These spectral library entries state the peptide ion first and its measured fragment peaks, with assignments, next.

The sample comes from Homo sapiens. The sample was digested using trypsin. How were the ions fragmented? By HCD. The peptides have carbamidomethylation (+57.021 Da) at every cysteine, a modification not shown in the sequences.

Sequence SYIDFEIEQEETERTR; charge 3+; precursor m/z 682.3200
101.071,8 [imm. Q]
102.055,9 [imm. E]
110.072,16
112.087,4 [imm. R-NH3]
120.081,40 [imm. F]
129.066,4
129.102,31
130.087,5
133.043,4
136.076,43 [imm. Y]
141.102,4
143.118,3
147.113,7
157.134,3
158.093,4 [y1-NH3]
160.076,5
169.097,4
173.128,6
175.119,21 [y1]
178.086,9
181.096,4
183.113,5
183.149,3
185.092,3
187.108,4
187.144,3
197.129,6
201.123,8 [internal ID-CO]
213.087,4
215.139,13 [internal EI-CO]
221.128,10
223.108,100 [a2]
229.118,8 [internal ID]
235.107,12 [internal DF-CO]
240.133,4
243.133,8 [internal EI]
249.123,7 [internal FE-CO]
249.160,5
251.103,23 [b2]
263.103,9 [internal DF]
267.126,3
276.166,5 [y2]
277.119,10 [internal FE]
288.203,5
392.142,9
432.269,5 [y3]
505.225,5
516.241,4 [y8-NH3 2+]
524.756,7 [y8 2+]
589.271,5 [y9 2+]
630.366,4
645.335,4 [y5-NH3]
645.817,12 [y10 2+]
710.340,9 [y11 2+]
774.369,4 [y6-NH3]
775.365,5 [y12-NH3 2+]
783.873,29 [y12 2+]
832.878,4 [y13-NH3 2+]
841.385,27 [y13 2+]
897.930,18 [y14 2+]
903.419,5 [y7-NH3]
1023.513,4
1031.474,5 [y8-NH3]
1160.516,6 [y9-NH3]
Match probability: 99%